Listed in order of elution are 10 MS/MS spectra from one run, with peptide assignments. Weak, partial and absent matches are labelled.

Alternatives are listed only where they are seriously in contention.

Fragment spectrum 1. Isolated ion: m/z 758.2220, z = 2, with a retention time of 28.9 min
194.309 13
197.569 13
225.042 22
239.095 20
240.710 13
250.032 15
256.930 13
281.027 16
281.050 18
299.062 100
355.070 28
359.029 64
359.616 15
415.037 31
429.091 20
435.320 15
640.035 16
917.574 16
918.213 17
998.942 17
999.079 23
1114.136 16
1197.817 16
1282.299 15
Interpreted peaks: no assignments
Hits: none found

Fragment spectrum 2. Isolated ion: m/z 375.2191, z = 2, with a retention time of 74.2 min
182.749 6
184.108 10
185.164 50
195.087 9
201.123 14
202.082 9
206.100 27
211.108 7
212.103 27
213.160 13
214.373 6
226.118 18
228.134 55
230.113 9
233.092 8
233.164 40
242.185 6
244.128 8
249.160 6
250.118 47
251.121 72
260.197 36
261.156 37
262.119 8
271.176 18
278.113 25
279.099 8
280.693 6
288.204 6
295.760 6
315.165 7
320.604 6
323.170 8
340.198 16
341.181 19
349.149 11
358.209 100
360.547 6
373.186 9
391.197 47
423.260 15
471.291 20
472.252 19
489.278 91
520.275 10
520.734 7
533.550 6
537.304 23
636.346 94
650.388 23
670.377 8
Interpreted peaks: no assignments
Hits: no confident match

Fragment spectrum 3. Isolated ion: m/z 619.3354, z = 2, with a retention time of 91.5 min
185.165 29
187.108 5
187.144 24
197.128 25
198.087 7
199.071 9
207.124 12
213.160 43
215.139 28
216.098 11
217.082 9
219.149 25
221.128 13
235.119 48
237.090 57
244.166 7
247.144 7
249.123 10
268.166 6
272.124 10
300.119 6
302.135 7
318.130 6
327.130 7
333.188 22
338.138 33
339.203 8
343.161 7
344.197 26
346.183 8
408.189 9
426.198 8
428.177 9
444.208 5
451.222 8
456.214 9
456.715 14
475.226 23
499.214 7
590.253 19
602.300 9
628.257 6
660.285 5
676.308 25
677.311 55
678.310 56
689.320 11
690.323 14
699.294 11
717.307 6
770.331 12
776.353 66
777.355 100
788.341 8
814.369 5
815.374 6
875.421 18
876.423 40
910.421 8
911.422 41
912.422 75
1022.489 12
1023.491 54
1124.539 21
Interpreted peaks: no assignments
Hits: no reliable match
Some peaks fit a peptide that may have been co-isolated: ITFVSVDENGR (2+), giving b2+ 215.139, y3+ 346.183, y4+ 475.226, y5+ 590.253, y6+ 689.320, y7+ 776.353, y8+ 875.421, y9+ 1022.489

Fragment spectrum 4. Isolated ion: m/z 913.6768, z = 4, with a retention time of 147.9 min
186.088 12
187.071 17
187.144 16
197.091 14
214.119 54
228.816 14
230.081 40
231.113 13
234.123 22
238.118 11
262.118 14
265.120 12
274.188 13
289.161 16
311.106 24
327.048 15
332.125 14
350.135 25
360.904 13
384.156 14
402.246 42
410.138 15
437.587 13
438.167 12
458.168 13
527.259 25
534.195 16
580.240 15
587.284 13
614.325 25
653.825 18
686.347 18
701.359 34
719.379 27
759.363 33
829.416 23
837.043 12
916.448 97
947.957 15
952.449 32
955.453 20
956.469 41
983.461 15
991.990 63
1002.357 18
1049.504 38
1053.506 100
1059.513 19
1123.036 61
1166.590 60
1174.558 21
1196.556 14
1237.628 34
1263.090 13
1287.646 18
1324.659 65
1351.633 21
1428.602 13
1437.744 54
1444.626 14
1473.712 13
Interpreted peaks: no assignments
Hits: none found

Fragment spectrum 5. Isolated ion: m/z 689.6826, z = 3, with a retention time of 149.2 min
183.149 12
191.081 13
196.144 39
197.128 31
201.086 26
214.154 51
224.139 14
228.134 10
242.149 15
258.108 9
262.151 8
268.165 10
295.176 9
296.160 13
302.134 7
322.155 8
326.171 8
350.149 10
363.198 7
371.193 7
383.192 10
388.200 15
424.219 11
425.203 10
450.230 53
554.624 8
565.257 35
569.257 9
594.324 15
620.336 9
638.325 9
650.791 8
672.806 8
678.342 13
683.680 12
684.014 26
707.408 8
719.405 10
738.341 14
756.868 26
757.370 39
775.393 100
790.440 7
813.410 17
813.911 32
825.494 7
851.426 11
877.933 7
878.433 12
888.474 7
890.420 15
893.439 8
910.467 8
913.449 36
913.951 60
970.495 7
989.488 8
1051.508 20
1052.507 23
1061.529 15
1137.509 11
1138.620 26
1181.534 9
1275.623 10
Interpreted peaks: no assignments
Hits: not identified

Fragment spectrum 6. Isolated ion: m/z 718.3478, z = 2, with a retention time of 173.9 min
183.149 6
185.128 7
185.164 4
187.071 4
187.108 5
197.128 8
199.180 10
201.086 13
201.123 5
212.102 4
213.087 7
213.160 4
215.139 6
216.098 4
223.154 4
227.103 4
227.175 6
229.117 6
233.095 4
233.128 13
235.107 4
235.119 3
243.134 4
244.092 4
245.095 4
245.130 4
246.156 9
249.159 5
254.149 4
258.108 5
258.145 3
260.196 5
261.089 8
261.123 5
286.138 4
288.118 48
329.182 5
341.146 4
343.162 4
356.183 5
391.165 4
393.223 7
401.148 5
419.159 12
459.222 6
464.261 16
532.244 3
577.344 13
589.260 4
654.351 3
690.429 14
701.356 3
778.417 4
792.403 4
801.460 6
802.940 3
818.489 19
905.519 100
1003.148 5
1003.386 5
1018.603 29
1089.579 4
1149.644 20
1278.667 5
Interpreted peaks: no assignments
Hits: unidentified

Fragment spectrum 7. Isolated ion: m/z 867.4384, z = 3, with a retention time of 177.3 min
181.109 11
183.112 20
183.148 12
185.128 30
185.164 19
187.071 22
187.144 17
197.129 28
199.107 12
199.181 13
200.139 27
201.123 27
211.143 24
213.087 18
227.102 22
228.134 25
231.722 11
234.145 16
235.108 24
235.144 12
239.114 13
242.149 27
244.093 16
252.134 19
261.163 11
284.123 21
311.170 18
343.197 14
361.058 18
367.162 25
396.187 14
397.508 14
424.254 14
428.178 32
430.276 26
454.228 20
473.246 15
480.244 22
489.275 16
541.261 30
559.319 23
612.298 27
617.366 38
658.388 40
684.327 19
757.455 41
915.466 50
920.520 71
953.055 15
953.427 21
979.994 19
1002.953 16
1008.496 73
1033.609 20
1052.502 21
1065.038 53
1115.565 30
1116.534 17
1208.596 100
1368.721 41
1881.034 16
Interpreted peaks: no assignments
Hits: no reliable match

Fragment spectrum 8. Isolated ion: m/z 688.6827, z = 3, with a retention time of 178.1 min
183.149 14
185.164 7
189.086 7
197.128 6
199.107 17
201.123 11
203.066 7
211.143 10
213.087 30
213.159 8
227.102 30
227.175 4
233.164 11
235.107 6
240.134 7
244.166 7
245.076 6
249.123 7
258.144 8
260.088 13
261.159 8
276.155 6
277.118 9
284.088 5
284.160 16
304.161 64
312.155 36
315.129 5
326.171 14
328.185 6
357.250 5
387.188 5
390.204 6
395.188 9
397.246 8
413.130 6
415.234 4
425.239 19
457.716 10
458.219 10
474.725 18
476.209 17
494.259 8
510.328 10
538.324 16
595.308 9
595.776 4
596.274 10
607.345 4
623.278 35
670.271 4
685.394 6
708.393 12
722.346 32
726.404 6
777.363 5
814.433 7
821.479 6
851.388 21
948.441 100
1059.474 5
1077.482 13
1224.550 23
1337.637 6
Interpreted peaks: no assignments
Hits: no peptide assigned

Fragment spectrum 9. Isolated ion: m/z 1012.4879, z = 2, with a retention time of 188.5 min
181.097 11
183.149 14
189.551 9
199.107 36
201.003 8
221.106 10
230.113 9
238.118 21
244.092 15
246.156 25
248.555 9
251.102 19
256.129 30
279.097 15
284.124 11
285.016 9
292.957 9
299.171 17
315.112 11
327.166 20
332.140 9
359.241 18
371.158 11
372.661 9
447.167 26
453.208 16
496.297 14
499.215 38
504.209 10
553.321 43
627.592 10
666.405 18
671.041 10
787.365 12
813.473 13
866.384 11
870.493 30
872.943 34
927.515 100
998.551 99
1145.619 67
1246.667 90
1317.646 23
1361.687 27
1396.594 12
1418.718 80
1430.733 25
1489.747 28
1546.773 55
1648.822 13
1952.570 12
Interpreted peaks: no assignments
Hits: unassigned

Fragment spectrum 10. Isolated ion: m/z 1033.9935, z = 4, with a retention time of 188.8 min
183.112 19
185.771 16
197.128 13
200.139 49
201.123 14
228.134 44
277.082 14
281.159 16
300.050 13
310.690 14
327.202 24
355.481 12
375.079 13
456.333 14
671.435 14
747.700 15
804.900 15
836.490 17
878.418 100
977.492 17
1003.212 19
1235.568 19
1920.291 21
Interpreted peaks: no assignments
Hits: not identified

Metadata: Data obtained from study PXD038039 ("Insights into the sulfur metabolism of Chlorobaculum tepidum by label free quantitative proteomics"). Sample species: Chlorobaculum tepidum TLS. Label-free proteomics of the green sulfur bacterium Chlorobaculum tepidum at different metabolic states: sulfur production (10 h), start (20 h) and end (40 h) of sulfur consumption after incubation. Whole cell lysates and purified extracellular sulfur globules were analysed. Conditions of this sample: material: whole cell lysate; time: 20 hours post incubation. Protease used: trypsin. Tandem mass spectra were obtained by HCD.